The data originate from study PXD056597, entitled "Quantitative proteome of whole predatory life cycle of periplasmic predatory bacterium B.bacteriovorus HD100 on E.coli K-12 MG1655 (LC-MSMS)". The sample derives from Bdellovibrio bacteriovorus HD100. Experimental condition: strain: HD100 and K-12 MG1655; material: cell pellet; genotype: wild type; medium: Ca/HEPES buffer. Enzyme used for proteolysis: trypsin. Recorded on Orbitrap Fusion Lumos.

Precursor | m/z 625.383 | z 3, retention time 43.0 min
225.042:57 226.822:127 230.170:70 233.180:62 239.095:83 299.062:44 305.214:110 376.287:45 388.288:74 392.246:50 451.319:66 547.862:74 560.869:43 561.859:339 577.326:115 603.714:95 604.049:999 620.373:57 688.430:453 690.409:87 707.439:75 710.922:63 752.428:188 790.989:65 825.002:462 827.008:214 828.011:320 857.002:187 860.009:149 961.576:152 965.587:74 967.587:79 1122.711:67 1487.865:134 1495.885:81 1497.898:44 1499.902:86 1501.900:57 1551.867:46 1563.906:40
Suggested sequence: (+304.21)-SGQLK(+304.21)PGM(+15.99)K(+304.21) (high, 99%)
Formula: C64[13C]21H147N15[15N]6O22S; Calculated monoisotopic mass: 1873.1277 Da; Share of listed intensity explained: 44%; Backbone bonds with an ion: 5 of 8; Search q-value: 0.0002; Source protein: cysteine synthase (Bd1710, Q6MMC6); Taxon: Bdellovibrio bacteriovorus; Precursor neutral mass: 1873.127 Da
Peaks accounted for: y1+ +K(+304.21) at 451.319; y4+ +PGM(+15.99) at 752.428; b1+ +(+304.21)-S at 392.246; b3+ +GQ at 577.326; b4+ +L at 690.409; b5+ +K(+304.21) at 1122.711; b5++ at 561.859; y4-CH4SO+ at 688.430; precursor-CH4SO+++ at 604.049; intact tag at 305.214